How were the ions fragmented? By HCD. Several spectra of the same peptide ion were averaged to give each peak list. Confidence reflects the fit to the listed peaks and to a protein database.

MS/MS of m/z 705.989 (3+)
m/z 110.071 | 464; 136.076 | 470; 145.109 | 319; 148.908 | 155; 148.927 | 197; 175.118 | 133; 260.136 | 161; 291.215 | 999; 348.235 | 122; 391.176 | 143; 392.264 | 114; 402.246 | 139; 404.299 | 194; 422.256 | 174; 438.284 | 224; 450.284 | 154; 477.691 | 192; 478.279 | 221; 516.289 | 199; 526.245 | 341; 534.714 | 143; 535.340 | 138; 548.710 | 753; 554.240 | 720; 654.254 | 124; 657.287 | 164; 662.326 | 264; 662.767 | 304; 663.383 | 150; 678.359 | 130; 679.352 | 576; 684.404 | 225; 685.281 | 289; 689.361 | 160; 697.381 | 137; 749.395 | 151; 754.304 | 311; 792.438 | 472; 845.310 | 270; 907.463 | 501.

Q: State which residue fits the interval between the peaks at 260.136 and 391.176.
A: Between the peaks lies a gap of 131.040, matching methionine (M), for which the residue mass is 131.040.

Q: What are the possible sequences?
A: [iTRAQ4plex]-DMYMC[Carbamidomethyl]HNIDIYNINR
Assignment confidence: high
Other contenders: none

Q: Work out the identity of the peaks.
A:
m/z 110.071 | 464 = Imm-H; 136.076 | 470 = Imm-Y; 145.109 | 319 = cleaved tag; 148.908 | 155 = none; 148.927 | 197 = none; 175.118 | 133 = y1; 260.136 | 161 = b1; 291.215 | 999 = none; 348.235 | 122 = none; 391.176 | 143 = b2; 392.264 | 114 = none; 402.246 | 139 = y3; 404.299 | 194 = none; 422.256 | 174 = none; 438.284 | 224 = none; 450.284 | 154 = none; 477.691 | 192 = none; 478.279 | 221 = none; 516.289 | 199 = y4; 526.245 | 341 = a3; 534.714 | 143 = none; 535.340 | 138 = none; 548.710 | 753 = b7 2+; 554.240 | 720 = b3; 654.254 | 124 = b9-NH3 2+; 657.287 | 164 = a4; 662.326 | 264 = y5-NH3; 662.767 | 304 = b9 2+; 663.383 | 150 = none; 678.359 | 130 = none; 679.352 | 576 = y5; 684.404 | 225 = none; 685.281 | 289 = b4; 689.361 | 160 = none; 697.381 | 137 = none; 749.395 | 151 = none; 754.304 | 311 = none; 792.438 | 472 = y6; 845.310 | 270 = b5; 907.463 | 501 = y7.

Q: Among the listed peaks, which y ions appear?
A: y1, y3, y4, y5, y6 and y7.

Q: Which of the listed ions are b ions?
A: b1, b2, b3, b4, b5, b7 and b9.

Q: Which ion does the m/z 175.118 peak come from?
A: The peak at m/z 175.118 comes from y1, that is, the last residue (R), charge 1+.